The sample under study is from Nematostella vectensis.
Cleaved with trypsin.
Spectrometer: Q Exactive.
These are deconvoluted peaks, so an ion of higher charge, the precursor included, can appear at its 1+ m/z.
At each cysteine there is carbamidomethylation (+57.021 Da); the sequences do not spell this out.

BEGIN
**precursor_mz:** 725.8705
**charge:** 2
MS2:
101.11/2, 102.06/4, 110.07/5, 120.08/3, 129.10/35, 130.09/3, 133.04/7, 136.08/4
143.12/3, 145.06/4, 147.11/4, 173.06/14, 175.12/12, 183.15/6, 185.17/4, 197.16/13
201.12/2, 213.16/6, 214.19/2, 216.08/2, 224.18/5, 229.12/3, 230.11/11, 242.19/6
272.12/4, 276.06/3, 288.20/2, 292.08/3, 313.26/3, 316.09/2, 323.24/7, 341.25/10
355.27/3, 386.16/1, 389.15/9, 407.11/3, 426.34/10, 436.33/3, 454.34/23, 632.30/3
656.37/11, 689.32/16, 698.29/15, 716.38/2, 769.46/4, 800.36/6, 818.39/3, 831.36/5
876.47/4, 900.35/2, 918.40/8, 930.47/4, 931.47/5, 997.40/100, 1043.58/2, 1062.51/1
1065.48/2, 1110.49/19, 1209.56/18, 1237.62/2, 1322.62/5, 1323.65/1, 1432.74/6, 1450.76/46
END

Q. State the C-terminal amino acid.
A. R, that is, arginine.

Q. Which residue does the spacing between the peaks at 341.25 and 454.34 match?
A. The residue matching the gap of 113.09 is leucine or isoleucine (L/I), residue mass 113.08.

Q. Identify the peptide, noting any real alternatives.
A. KLVIPSDMGYGDR
Confidence: 0.99
Not ruled out: none

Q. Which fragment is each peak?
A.
| m/z | ion |
|---|---|
| 101.11 | a1+ |
| 136.08 | immonium Y |
| 145.06 | int(GD-CO) |
| 173.06 | int(GD) |
| 175.12 | y1+ |
| 185.17 | int(LV-CO) |
| 213.16 | int(LV) |
| 214.19 | a2+ |
| 224.18 | b2-H2O+ |
| 242.19 | b2+ |
| 313.26 | a3+ |
| 323.24 | b3-H2O+ |
| 341.25 | b3+ |
| 426.34 | a4+ |
| 436.33 | b4-H2O+ |
| 454.34 | b4+ |
| 698.29 | y6+ |
| 900.35 | y8+ |
| 997.40 | y9+ |
| 1110.49 | y10+ |
| 1209.56 | y11+ |

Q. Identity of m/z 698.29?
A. m/z 698.29 is assigned as y6+, that is, the last 6 residues (MGYGDR), charge 1+.

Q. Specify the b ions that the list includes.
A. b2, b3 and b4.

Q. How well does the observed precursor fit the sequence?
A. The m/z calculates to 725.8716, so the error is -1.5 ppm.